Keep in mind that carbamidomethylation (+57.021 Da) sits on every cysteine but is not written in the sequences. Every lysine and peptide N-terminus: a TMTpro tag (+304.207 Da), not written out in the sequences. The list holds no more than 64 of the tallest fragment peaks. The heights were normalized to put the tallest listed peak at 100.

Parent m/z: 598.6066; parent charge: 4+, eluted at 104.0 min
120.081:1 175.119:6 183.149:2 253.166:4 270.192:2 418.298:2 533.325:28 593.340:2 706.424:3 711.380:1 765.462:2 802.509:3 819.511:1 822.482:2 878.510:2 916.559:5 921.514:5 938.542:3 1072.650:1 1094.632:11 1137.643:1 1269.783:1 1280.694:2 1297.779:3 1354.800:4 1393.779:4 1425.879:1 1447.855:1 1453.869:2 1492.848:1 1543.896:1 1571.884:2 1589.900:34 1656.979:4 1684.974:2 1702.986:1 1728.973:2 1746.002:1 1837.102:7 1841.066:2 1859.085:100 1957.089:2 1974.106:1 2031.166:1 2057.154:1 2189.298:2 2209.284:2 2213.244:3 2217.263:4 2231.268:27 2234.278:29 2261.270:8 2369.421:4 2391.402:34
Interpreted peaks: none made
Shortlist: not identified

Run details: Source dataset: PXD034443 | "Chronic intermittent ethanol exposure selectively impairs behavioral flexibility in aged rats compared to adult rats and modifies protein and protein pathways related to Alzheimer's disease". The sample was prepared from Rattus norvegicus. The sample: material: hippocampus; time: aged (70 weeks old at start); tmt mix: ethanol gavage and water gavage rats; fraction: 17. enzyme=trypsin. Measured on Q Exactive HF.